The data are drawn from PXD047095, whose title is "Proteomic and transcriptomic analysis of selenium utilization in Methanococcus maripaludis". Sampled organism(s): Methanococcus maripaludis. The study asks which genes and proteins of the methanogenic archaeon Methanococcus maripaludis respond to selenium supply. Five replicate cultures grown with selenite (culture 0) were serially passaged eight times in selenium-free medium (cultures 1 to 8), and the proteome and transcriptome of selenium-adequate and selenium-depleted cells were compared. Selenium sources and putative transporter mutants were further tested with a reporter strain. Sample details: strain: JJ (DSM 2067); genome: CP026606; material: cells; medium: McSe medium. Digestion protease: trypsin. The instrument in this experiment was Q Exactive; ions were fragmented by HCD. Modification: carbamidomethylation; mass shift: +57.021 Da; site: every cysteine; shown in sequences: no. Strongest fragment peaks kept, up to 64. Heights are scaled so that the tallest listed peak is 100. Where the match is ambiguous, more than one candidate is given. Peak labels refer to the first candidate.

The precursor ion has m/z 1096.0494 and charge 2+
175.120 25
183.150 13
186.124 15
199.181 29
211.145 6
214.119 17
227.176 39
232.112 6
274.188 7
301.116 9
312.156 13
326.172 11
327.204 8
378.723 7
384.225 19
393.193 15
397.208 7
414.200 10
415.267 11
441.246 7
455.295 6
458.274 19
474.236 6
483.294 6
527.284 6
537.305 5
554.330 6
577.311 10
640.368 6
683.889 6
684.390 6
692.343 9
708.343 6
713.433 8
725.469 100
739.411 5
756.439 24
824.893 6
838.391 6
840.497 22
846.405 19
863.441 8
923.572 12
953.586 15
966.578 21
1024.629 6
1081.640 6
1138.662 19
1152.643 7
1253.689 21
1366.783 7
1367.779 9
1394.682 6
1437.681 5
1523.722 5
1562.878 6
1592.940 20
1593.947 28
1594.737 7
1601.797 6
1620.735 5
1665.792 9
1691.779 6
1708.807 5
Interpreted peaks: 175.12 = y1; 186.12 = a2; 214.12 = b2; 327.20 = b3; 384.23 = b4; 393.19 = y3; 483.29 = b5; 537.31 = b6-17; 554.33 = b6; 577.31 = y5; 692.34 = y6; 863.44 = y7; 1620.74 = y14-17; 1691.78 = y15-17; 1708.81 = y15
Proposed peptide: NVLGVASENMDVVK(carb)DAISMR
Match probability: 0.90
Mods: carbamylation on K14
Chemical formula: C90H155N27O32S2
Explained intensity: 20%
Bonds covered: 10 of 19
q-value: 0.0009
Precursor neutral mass: 2190.084 Da